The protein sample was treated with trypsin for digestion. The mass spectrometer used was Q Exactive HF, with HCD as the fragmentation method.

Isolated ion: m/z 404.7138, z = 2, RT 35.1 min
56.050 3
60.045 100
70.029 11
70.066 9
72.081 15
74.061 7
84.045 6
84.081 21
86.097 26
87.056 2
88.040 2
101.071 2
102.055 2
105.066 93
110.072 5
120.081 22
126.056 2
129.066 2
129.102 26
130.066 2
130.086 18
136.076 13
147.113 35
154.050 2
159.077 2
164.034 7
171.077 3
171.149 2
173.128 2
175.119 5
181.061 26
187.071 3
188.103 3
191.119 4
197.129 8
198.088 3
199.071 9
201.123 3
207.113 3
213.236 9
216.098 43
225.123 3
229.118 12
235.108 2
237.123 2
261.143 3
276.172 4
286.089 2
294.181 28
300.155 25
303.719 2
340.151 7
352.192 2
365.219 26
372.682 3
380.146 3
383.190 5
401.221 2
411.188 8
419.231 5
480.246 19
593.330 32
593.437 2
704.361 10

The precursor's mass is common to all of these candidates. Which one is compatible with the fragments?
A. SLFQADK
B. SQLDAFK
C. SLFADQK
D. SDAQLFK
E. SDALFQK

B (SQLDAFK).

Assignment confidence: 0.99
Peak labels: a_1+ (60.045), immonium Q-NH3 (84.045), immonium K-NH3 (84.081), immonium L/I (86.097), immonium D (88.040), immonium Q (101.071), immonium F (120.081), y_1-H2O+ (129.102), y_1-NH3+ (130.086), y_1+ (147.113), int. DA-CO (159.077), int. DA (187.071), a_2+ (188.103), b_2-H2O+ (198.088), b_2-NH3+ (199.071), int. LD-CO (201.123), b_2+ (216.098), int. LD (229.118), y_2-H2O+ (276.172), y_2+ (294.181), int. LDA (300.155), y_6-H2O++ (352.192), y_3+ (365.219), y_4+ (480.246), y_5+ (593.330), y_6-NH3+ (704.361)